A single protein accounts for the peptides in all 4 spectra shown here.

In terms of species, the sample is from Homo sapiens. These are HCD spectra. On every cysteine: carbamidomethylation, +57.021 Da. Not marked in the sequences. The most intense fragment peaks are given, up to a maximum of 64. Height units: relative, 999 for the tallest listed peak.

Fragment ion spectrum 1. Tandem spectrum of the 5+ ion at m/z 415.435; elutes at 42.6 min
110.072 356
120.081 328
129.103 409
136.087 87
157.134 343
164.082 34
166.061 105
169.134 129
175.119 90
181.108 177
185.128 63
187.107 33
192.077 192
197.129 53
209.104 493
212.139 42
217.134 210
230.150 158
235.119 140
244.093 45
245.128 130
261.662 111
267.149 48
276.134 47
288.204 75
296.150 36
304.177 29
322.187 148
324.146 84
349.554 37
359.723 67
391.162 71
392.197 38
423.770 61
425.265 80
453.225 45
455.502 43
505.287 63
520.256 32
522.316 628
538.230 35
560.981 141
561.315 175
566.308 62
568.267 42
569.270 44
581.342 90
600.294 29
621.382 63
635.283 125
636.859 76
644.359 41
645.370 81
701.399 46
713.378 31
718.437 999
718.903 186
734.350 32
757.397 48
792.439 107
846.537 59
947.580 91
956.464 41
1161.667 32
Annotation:
* 175.119 = y1 +R
* 288.204 = y2 +L
* 425.265 = y3 +H
* 522.316 = y4 +P
* 261.662 = y4^2+
* 621.382 = y5 +V
* 718.437 = y6 +P
* 359.723 = y6^2+
* 846.537 = y7 +K
* 423.770 = y7^2+
* 947.580 = y8 +T
* 349.554 = y9^3+ +V
* 1161.667 = y10 +D
* 581.342 = y10^2+
* 645.370 = y11^2+ +Q
* 718.903 = y12^2+ +F
* 792.439 = y13^2+ +F
* 560.981 = y14^3+ +P
* 185.128 = b2 +AL
* 505.287 = y4-NH3
* 636.859 = y11-NH3^2+
* 157.134 = a2
* 169.134 = int. PV-CO
* 181.108 = int. AH-CO
* 197.129 = int. PV
* 209.104 = int. AH
* 212.139 = int. TK-H2O
* 217.134 = int. PF-CO
* 230.150 = int. TK
* 235.119 = int. HP
* 244.093 = int. QD
* 245.128 = int. PF
* 276.134 = int. FQ
* 322.187 = int. LAH
* 391.162 = int. FQD
* 392.197 = int. PFF
* 453.225 = int. AHPF
* 520.256 = int. PFFQ
* 538.230 = int. FFQD
* 635.283 = int. PFFQD
* 734.350 = int. PFFQDV
* 110.072 = imm(H)
* 120.081 = imm(F)
* 561.315 = y14^3+ isotope
Possible identities:
1. ALAHPFFQDVTKPVPHLR: high, 99%

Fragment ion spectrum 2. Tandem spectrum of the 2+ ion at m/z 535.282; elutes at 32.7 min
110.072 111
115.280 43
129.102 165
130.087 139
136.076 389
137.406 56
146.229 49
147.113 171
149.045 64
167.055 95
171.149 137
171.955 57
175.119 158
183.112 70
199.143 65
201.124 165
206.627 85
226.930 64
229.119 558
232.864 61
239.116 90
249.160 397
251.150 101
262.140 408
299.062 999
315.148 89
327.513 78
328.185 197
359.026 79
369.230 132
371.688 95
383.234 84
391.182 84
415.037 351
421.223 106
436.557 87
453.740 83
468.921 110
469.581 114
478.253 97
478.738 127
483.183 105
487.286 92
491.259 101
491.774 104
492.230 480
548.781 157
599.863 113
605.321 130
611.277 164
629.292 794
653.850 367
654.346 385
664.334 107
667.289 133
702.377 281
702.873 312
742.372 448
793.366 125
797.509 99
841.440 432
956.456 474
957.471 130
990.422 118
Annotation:
* 147.113 = y1 +K
* 262.140 = y2 +N[+0.9840]
* 391.182 = y3 +E
* 492.230 = y4 +T
* 629.292 = y5 +H
* 315.148 = y5^2+
* 742.372 = y6 +I
* 371.688 = y6^2+
* 841.440 = y7 +V
* 421.223 = y7^2+
* 478.738 = y8^2+ +D
* 229.119 = b2 +LD
* 328.185 = b3 +V
* 129.102 = y1-H2O
* 130.087 = y1-NH3
* 611.277 = y5-H2O
* 201.124 = a2
* 239.116 = int. HT
* 251.150 = int. IH
* 483.183 = int. HTEN[+0.9840]
* 110.072 = imm(H)
Possible identities:
1. LDVIHTEN[+0.9840]K: high, 99%

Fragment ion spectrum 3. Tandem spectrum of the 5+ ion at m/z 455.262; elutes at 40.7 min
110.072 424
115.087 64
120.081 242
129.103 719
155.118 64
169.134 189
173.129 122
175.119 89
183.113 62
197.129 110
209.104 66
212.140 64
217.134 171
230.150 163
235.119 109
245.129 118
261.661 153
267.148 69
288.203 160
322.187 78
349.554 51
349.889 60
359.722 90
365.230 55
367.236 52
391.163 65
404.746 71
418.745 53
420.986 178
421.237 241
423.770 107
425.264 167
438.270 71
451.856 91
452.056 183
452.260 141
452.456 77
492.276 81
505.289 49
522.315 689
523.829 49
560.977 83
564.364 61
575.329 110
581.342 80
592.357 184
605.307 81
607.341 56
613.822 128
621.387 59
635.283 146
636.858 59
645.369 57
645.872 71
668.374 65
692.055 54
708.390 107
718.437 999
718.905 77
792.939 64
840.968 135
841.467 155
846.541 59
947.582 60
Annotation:
* 175.119 = y1 +R
* 288.203 = y2 +L
* 425.264 = y3 +H
* 522.315 = y4 +P
* 261.661 = y4^2+
* 621.387 = y5 +V
* 718.437 = y6 +P
* 359.722 = y6^2+
* 846.541 = y7 +K
* 423.770 = y7^2+
* 947.582 = y8 +T
* 523.829 = y9^2+ +V
* 349.554 = y9^3+
* 581.342 = y10^2+ +D
* 645.369 = y11^2+ +Q
* 718.905 = y12^2+ +F
* 840.968 = y14^2+ +PF
* 560.977 = y14^3+
* 592.357 = b6
* 418.745 = b8^2+ +PF
* 492.276 = b9^2+ +F
* 613.822 = b11^2+ +QD
* 505.289 = y4-NH3
* 636.858 = y11-NH3^2+
* 183.113 = b2-NH3
* 367.236 = b4-NH3
* 438.270 = b5-NH3
* 575.329 = b6-NH3
* 605.307 = b11-NH3^2+
* 564.364 = a6
* 451.856 = prec-NH3^5+
* 169.134 = int. PV-CO
* 197.129 = int. PV
* 209.104 = int. AH
* 212.140 = int. TK-H2O
* 217.134 = int. PF-CO
* 230.150 = int. TK
* 235.119 = int. HP
* 245.129 = int. PF
* 322.187 = int. LAH
* 391.163 = int. FQD
* 635.283 = int. PFFQD
* 110.072 = imm(H)
* 120.081 = imm(F)
* 349.889 = y9^3+ isotope
* 452.056 = prec-NH3^5+ isotope
* 452.260 = prec-NH3^5+ 2nd isotope
* 645.872 = y11^2+ isotope
* 841.467 = y14^2+ isotope
Possible identities:
1. KAALAHPFFQDVTKPVPHLR: high, 99%

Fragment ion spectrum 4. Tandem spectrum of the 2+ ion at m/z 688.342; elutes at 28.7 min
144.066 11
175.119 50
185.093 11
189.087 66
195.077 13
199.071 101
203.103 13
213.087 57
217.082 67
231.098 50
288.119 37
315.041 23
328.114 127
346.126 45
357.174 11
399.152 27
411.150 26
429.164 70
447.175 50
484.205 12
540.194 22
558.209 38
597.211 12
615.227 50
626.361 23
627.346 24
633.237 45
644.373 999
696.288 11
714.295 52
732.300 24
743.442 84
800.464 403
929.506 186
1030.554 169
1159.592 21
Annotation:
* 175.119 = y1 +R
* 644.373 = y6
* 743.442 = y7 +V
* 800.464 = y8 +G
* 929.506 = y9 +E
* 1030.554 = y10 +T
* 1159.592 = y11 +E
* 217.082 = b2 +DT
* 346.126 = b3 +E
* 447.175 = b4 +T
* 633.237 = b6 +EG
* 732.300 = b7 +V
* 626.361 = y6-H2O
* 627.346 = y6-NH3
* 199.071 = b2-H2O
* 328.114 = b3-H2O
* 429.164 = b4-H2O
* 558.209 = b5-H2O
* 615.227 = b6-H2O
* 714.295 = b7-H2O
* 189.087 = a2
* 185.093 = int. PS
* 203.103 = int. TE-CO
* 213.087 = int. TE-H2O
* 231.098 = int. TE
* 288.119 = int. TEG
* 357.174 = int. PSTA
Possible identities:
1. DTETEGVPSTAIR: high, 99%

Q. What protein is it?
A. Cyclin-dependent kinase 2 (CDK2, P24941).

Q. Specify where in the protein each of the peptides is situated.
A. DTETEGVPSTAIR (38-50), LDVIHTENK (67-75), KAALAHPFFQDVTKPVPHLR (278-297), ALAHPFFQDVTKPVPHLR (280-297).

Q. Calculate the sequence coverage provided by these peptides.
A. The sequence coverage is 42 of 298 residues, equal to 14%.